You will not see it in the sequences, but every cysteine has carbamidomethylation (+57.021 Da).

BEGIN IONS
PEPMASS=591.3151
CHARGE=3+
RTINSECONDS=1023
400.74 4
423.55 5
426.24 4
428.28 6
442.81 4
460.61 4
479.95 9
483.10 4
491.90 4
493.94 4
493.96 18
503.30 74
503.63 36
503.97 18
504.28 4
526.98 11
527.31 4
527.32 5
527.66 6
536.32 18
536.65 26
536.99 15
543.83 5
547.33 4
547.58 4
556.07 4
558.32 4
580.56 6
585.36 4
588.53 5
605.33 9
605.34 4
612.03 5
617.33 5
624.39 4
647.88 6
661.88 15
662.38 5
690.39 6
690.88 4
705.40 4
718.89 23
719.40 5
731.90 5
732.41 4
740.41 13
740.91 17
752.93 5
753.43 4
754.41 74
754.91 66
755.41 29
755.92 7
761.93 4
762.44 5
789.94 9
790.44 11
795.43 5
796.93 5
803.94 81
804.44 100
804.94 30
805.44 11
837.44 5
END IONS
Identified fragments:
m/z 493.96: y10++
m/z 428.28: b4+
m/z 536.99: b10++
m/z 605.33: b11++ +H
m/z 661.88: b12++ +L
m/z 718.89: b14++ +GG
m/z 754.41: b15++ +A
m/z 503.30: b15+++
m/z 803.94: b16++ +V
Leading candidate: VAEKTKEQASHLGGAVF
Confidence: 0.99
Mods: none
Molecular formula: C78H126N22O25
Theoretical neutral mass: 1770.9264 Da
Protein match: Beta-synuclein (SNCB, Q16143)
Residues: 55-71
Taxon: Homo sapiens
Precursor neutral mass: 1770.923 Da
Specificity: one end was not made by the enzyme
Order not fixed by the main ion series: V1-K4, T5-E7, Q8-S10

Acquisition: Species of origin: Homo sapiens. Sample conditions: material: neural retina; clinical group: healthy (no visual impairment). Enzyme: chymotrypsin. Acquisition was done on timsTOF Pro 2. The fragment scans are low resolution (about ±0.5 m/z).